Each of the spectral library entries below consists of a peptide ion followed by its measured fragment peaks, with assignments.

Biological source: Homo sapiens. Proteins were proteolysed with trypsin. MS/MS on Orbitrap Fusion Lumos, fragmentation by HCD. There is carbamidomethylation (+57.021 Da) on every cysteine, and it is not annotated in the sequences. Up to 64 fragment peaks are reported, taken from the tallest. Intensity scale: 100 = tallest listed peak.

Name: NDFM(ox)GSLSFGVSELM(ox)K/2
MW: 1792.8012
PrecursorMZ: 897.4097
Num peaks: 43
147.112 22 y1
159.091 23
171.057 14
178.306 37
183.393 16
185.127 21
202.044 16
213.508 17
230.076 38 b2
251.101 27
282.558 17
294.146 31 y2
304.479 17
376.150 18
377.144 70 b3
380.143 41
623.301 64 y5
650.828 20
743.345 22
779.393 42 y7
865.910 25
926.466 41 y8
949.491 30 y9-CH4SO
1013.489 100 y9
1043.546 22
1089.473 25
1089.603 22
1090.460 59
1102.459 23
1105.219 21
1126.571 28 y10
1127.572 28 y10 isotope
1149.612 29 y11-CH4SO
1206.625 41 y12-CH4SO
1264.550 21
1269.462 18
1270.628 93 y12
1299.655 57
1300.660 90
1385.359 20
1417.657 22 y13
1515.706 21
1554.628 26
How sure: near certain, 99%

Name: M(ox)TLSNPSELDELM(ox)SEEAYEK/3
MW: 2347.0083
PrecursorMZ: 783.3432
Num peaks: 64
169.132 9
215.138 16 int. TL
217.080 12 int. SE
229.116 11 int. LD
242.184 10
245.076 11 int. DE
249.089 25 b2
258.143 10 y2-H2O
276.154 24 y2
282.180 13
334.995 9
358.159 20 int. ELD
362.173 12 b3
365.162 18
429.684 20
439.216 27 y3
442.301 15
449.203 10 b4
510.254 15 y4
542.241 15 int. PSELD
545.236 19 b5-H2O
558.243 18 y9++
558.752 14
563.246 30 b5
569.534 9
601.197 9
629.196 16
639.294 21 y5
671.288 16 int. PSELDE
702.310 9
729.321 9 b7-H2O
730.314 11
742.416 10
742.740 9
748.403 10
748.748 13
768.334 13 y6
774.885 9
780.147 13
795.352 9
855.369 100 y7
858.363 17 b8-H2O
876.374 38 b8
893.385 12 y15++
894.387 13
918.477 9
937.580 33
938.403 22 y8-CH4SO
1002.402 82 y8
1004.509 14
1053.498 14
1091.460 20
1104.494 10
1115.484 35 y9
1124.474 14
1125.481 16
1226.519 12 y10-H2O
1233.522 15 b11
1234.528 27
1244.528 15 y10
1320.600 11
1321.605 11
1359.551 32 y11
1472.655 10
How sure: near certain, 99%

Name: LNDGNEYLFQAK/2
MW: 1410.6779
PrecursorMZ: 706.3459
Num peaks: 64
129.101 20 y1-H2O
130.085 4 y1-NH3
136.075 7 imm. Y
147.112 13 y1
183.112 17
200.138 14 a2
202.081 4 int. ND-CO
211.106 16 b2-NH3
218.149 27 y2
228.133 41 b2
228.169 20
230.076 11 int. ND
256.164 4
287.097 4 int. NDG
326.133 5 b3-NH3
328.197 9 y3-H2O
329.180 11 y3-NH3
343.160 18 b3
346.207 26 y3
401.140 4 int. NDGN
434.165 5
452.176 8
469.201 4
476.246 4 y4-NH3
480.171 4
493.275 52 y4
497.197 10 b5-NH3
514.222 4 b5
530.181 4
577.237 6
606.358 42 y5
609.214 5
626.239 12 b6-NH3
639.306 4
641.290 4 y11-NH3++
643.265 6 b6
649.801 6 y11++
673.864 9
688.823 4
692.285 4
697.339 7 parent-H2O++
752.388 4 y6-NH3
769.346 6
769.420 66 y6
772.279 6
783.446 4
789.303 7 b7-NH3
806.328 5 b7
853.348 12
880.447 9 y7-H2O
898.462 37 y7
902.390 5 b8-NH3
1012.504 27 y8
1046.451 8
1049.454 4 b9-NH3
1052.496 5 y9-NH3
1069.525 47 y9
1091.544 7
1155.540 22
1167.531 6 y10-NH3
1184.551 100 y10
1281.571 7 y11-NH3
1298.594 28 y11
1309.565 15
How sure: near certain, 99%

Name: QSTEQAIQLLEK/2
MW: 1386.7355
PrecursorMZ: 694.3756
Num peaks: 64
129.101 10 y1-H2O
130.085 5 y1-NH3
136.075 4
147.112 10 y1
171.075 4
173.127 7
175.118 5
184.070 4
188.102 8 a2
198.086 5 b2-H2O
199.179 19 int. LL-CO
201.122 4
213.158 4
216.096 15 b2
227.174 13 int. LL
231.096 10 int. TE
258.143 6 y2-H2O
276.154 14 y2
299.133 4 b3-H2O
300.117 4 b3-NH3
359.154 4 int. TEQ
389.237 14 y3
393.138 6
411.148 5
417.210 5
428.174 5 b4-H2O
429.159 8 b4-NH3
446.184 6 b4
502.321 13 y4
539.205 4
557.218 7 b5-NH3
560.779 8
577.825 4 y10-H2O++
613.354 7 y5-NH3
628.253 15 b6-NH3
630.378 23 y5
641.823 9
667.354 6
676.360 11
685.365 100 parent-H2O++
708.362 11
740.354 5 b7-H2O
743.462 27 y6
748.367 6
798.374 4
814.498 39 y7
820.384 5
831.452 10
836.417 7
846.427 8
855.378 9
868.407 5 b8-H2O
912.365 5
925.529 8 y8-NH3
942.556 26 y8
960.495 5
982.481 5 b9-NH3
1001.557 7
1071.598 15 y9
1089.539 5
1160.571 23
1172.644 24 y10
1224.614 4 b11-NH3
1259.678 9 y11
How sure: near certain, 99%